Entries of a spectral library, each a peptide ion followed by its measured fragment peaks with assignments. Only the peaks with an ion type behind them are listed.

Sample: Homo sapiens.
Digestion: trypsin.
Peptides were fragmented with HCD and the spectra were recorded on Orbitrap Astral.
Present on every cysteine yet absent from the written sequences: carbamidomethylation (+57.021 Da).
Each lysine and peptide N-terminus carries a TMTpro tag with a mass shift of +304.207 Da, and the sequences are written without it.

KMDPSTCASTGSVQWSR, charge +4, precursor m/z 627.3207
175.119	12 <y1>
262.153	6 <y2>
369.260	7 <b1++>
448.230	5 <y3>
492.293	100 <b3++>
540.820	12 <b4++>
575.333	14 <b5-H2O++>
576.286	7 <y4>
584.339	30 <b5++>
634.863	6 <b6++>
675.355	11 <y5>
705.873	4 <b7-H2O++>
714.878	10 <b7++>
762.393	13 <y6>
801.395	7 <y7-H2O>
819.411	26 <y7>
920.456	5 <y8>
983.581	4 <b3>
1007.492	18 <y9>
1078.527	6 <y10>
1079.529	7 <y10 iso1>
P(correct): 99%

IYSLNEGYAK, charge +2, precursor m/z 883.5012
136.075	16 <imm. Y>
244.093	5 <int(NE)>
305.213	51 <intact tag>
390.302	50 <a1>
418.298	100 <b1>
451.320	51 <y1>
522.359	34 <y2>
553.374	11 <a2>
581.363	42 <b2>
640.395	7 <a3>
650.381	9 <b3-H2O>
668.393	42 <b3>
685.420	14 <y3>
742.437	34 <y4>
753.482	11 <a4>
781.483	10 <b4>
853.474	6 <y5-H2O>
871.489	18 <y5>
895.518	21 <b5>
1024.573	18 <b6>
1081.594	22 <b7>
1098.607	6 <y7>
1185.633	15 <y8>
1244.651	6 <b8>
1315.692	18 <b9>
1348.709	19 <y9>
P(correct): 99%